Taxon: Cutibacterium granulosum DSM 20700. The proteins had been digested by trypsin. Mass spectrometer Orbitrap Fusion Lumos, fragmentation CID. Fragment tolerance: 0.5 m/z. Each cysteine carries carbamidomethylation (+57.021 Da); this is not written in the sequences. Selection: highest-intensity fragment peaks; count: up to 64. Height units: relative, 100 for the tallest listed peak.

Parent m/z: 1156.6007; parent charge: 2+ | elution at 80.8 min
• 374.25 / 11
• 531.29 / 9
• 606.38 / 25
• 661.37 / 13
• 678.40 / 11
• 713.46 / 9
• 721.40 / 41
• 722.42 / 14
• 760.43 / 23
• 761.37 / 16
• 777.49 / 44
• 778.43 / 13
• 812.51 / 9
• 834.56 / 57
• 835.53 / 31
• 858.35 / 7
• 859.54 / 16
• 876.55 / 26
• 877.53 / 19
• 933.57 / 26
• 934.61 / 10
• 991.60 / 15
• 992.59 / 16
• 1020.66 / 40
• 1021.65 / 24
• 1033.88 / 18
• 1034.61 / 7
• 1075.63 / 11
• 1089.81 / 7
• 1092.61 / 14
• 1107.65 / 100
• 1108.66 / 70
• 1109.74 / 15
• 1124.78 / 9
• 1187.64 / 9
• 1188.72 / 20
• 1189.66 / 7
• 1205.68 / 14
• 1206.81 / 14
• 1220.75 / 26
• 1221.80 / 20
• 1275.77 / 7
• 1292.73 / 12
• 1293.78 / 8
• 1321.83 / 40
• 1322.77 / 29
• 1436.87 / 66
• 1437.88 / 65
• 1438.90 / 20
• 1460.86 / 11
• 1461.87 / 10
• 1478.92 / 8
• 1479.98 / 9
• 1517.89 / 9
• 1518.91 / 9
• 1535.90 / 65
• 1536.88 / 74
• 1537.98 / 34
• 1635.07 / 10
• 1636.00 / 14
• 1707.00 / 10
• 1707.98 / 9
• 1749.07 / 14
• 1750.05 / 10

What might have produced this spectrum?
VFLGM[Oxidation]NVVDTLSSVLDTMGVAK
ID confidence: secure

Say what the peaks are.
374.25 -> y4; 606.38 -> y6; 661.37 -> b6-NH3; 678.40 -> b6; 721.40 -> y7; 722.42 -> y7 isotope; 760.43 -> b7-NH3; 777.49 -> b7; 778.43 -> b7 isotope; 834.56 -> y8; 835.53 -> y8 isotope; 858.35 -> b8-H2O; 859.54 -> b8-NH3; 876.55 -> b8; 933.57 -> y9; 934.61 -> y9 isotope; 991.60 -> b9; 1020.66 -> y10; 1021.65 -> y10 isotope; 1033.88 -> y20^2; 1075.63 -> b10-NH3; 1089.81 -> y11-H2O; 1092.61 -> b10; 1107.65 -> y11; 1108.66 -> y11 isotope; 1187.64 -> b11-H2O; 1188.72 -> b11-NH3; 1189.66 -> b11-NH3 isotope; 1205.68 -> b11; 1220.75 -> y12; 1221.80 -> y12 isotope; 1275.77 -> b12-NH3; 1292.73 -> b12; 1293.78 -> b12 isotope; 1321.83 -> y13; 1322.77 -> y13 isotope; 1436.87 -> y14; 1437.88 -> y14 isotope; 1460.86 -> b14-H2O; 1461.87 -> b14-H2O isotope; 1478.92 -> b14; 1479.98 -> b14 isotope; 1517.89 -> y15-H2O; 1535.90 -> y15; 1536.88 -> y15 isotope; 1635.07 -> y16; 1707.00 -> b16; 1707.98 -> b16 isotope; 1749.07 -> y17; 1750.05 -> y17 isotope